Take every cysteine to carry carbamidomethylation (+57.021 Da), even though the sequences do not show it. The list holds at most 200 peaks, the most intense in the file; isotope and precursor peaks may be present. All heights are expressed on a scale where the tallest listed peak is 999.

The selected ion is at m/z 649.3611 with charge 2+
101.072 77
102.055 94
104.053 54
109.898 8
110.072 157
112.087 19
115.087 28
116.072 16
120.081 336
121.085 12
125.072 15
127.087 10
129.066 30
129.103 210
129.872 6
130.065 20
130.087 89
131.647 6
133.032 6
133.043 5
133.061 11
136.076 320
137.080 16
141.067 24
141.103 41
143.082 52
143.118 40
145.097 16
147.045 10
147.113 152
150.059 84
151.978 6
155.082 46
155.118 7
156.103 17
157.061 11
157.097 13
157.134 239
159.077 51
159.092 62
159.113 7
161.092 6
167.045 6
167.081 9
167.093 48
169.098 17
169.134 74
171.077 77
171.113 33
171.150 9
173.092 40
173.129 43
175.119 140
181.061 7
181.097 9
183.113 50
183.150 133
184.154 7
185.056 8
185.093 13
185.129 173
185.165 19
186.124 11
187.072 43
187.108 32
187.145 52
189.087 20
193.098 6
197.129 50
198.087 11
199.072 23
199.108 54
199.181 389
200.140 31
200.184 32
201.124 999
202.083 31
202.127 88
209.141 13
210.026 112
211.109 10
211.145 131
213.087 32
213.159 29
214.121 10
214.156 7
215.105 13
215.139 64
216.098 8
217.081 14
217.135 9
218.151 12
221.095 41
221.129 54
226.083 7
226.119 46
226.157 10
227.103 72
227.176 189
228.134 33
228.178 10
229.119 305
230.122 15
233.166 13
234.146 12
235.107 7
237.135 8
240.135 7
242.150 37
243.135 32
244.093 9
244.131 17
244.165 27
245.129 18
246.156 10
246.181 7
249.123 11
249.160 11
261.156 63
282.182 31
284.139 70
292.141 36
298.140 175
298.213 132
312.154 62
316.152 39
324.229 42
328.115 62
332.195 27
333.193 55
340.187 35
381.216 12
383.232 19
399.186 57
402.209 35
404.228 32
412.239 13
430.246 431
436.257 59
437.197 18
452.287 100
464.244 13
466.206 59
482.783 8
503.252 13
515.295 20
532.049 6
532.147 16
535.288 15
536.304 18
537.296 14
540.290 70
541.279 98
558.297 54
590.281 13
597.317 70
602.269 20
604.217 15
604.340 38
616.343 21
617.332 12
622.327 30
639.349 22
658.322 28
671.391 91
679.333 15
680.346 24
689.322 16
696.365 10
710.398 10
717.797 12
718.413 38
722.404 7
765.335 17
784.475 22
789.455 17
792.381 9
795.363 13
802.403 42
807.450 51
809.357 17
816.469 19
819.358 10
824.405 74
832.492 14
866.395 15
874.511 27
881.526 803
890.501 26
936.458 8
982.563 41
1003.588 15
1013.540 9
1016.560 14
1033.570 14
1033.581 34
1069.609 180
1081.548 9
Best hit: DISTPLLQPWK
Assignment confidence: 0.99
Elemental formula: C61H96N14O17 | Theoretical neutral mass: 1296.7078 Da | Cleavages seen: 9 of 10 | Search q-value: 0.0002 | Organism: Trypanosoma brucei | Observed mass: 1296.708 Da | Order not shown by the fragments: D1-I2
Interpreted peaks: 147.11 y1, 333.19 y2, 430.25 y3, 558.30 y4, 671.39 y5, 784.48 y6, 881.53 y7, 982.56 y8, 1069.61 y9, 229.12 b2, 316.15 b3, 129.10 y1-H2O, 130.09 y1-NH3, 540.29 y4-H2O, 541.28 y4-NH3, 482.78 y8-H2O^2+, 211.11 b2-H2O, 298.14 b3-H2O, 399.19 b4-H2O, 722.40 b7-H2O, 201.12 a2, 324.23 PLL internal, 452.29 PLLQ internal, 101.07 immonium Q, 159.09 immonium W, 202.13 a2 13C, 230.12 b2 13C

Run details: Biological source: Trypanosoma brucei. Conditions of this sample: material: cells; time: bloodstream form. Enzyme used for proteolysis: trypsin. The instrument used was Q Exactive. Fragments with a clear isotope pattern were recalculated as singly charged ions.